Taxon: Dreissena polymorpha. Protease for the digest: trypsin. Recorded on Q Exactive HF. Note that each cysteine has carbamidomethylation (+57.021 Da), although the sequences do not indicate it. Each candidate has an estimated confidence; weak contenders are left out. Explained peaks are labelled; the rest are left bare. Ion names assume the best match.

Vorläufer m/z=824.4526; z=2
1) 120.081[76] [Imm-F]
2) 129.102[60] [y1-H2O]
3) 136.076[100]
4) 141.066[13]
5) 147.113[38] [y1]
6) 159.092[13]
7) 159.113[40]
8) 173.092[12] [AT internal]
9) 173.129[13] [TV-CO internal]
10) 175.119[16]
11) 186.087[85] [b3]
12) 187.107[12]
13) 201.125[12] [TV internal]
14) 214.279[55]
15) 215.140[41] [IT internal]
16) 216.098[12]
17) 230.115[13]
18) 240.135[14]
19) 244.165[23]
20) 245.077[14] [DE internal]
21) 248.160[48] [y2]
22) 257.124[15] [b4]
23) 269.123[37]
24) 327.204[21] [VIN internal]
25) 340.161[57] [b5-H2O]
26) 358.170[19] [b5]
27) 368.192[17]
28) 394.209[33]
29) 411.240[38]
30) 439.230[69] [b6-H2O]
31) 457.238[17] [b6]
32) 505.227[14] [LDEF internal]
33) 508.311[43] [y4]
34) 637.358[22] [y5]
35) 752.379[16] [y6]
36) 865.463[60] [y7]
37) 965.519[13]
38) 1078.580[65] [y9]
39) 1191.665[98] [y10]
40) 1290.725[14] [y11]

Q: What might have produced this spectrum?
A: {"GGAATVINVLDEFITK": 0.99}

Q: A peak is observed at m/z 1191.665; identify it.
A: You are looking at y10 at m/z 1191.665, which corresponds to the last 10 residues (INVLDEFITK), charge 1+.

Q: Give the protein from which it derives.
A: Adhesion G-protein coupled receptor D1-like (DPMN_053806, A0A9D4CNC6), residues 96 to 111.

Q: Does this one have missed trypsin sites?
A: No, none.

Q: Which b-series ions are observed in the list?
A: b3, b4, b5 and b6.